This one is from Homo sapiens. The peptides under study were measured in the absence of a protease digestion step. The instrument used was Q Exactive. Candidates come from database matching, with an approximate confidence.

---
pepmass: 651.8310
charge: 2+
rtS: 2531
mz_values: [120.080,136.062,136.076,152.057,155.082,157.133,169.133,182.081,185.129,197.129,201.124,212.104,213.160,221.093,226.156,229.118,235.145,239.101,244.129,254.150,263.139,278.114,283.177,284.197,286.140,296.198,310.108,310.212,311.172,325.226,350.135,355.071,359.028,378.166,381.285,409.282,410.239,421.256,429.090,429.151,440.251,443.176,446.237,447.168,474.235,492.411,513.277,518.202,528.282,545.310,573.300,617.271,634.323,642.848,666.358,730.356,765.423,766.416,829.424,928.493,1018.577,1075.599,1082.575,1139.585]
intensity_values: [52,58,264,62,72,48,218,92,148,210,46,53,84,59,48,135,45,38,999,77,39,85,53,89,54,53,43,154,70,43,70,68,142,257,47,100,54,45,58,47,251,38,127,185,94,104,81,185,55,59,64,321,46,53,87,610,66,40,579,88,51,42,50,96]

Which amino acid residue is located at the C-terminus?
That is glycine (G).

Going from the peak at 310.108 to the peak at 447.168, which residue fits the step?
Between the peaks lies a gap of 137.060, matching histidine (H), for which the residue mass is 137.059.

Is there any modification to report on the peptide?
Yes, the following: oxidation on M12.

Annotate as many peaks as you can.
730.356 = y7; 829.424 = y8; 617.271 = y6; 136.076 = imm Y; 518.202 = y5; 447.168 = y4; 446.237 = a5; 409.282 = internal PVVL; 1139.585 = y12; 474.235 = b5; 284.197 = internal LVA; 928.493 = y9; 666.358 = y7-CH4SO; 278.114 = b3; 513.277 = y10++; 254.150 = internal GPV; 311.172 = internal GGPV; 765.423 = y8-CH4SO; 573.300 = b6; 545.310 = a6; 221.093 = b2; 296.198 = internal PVV; 212.104 = internal GGP; 1082.575 = y11; 429.151 = y4-H2O; 421.256 = internal LVAH; 310.108 = y3

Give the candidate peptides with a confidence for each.
1) YGGPVVLVAHSM[+15.9949]G - very high

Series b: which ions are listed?
b2, b3, b5 and b6.

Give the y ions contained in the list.
y3, y4, y5, y6, y7, y8, y9, y10, y11 and y12.